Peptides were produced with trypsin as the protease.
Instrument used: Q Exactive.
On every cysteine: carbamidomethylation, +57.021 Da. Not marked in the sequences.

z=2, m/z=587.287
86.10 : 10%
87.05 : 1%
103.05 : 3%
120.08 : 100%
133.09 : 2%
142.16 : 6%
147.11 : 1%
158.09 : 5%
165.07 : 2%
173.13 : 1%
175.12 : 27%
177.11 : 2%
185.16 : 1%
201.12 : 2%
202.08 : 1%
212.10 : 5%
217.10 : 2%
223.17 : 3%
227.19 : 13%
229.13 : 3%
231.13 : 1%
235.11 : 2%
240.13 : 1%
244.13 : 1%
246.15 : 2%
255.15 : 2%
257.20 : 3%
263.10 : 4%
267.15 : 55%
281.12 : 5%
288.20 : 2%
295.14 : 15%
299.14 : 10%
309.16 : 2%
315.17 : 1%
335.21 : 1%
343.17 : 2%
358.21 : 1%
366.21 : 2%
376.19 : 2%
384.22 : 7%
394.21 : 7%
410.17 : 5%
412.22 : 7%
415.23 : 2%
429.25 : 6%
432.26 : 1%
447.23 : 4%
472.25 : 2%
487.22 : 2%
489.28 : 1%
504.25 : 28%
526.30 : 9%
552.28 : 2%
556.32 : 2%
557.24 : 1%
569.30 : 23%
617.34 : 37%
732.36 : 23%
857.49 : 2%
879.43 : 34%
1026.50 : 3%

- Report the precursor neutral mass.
  1172.559 Da [(m/z − 1.00728) × 2].

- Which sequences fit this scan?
  FFFDLGSNAR (confidence 99%)

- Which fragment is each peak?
  120.08 immonium F | 267.15 a2 | 617.34 y6 | 879.43 y8 | 504.25 y5 | 175.12 y1 | 732.36 y7 | 295.14 b2 | 86.10 immonium L/I | 410.17 internal FFD | 158.09 y1-NH3 | 263.10 internal FD | 447.23 y4 | 1026.50 y9 | 229.13 y2-NH3 | 235.11 internal FD-CO | 246.15 y2 | 487.22 y5-NH3 | 343.17 y3-NH3 | 376.19 internal FDL | 202.08 internal SN | 557.24 b4

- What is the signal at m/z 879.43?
  m/z 879.43 is labelled y8, which refers to the last 8 residues (FDLGSNAR), charge 1+.

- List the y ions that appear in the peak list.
  y1, y2, y4, y5, y6, y7, y8 and y9.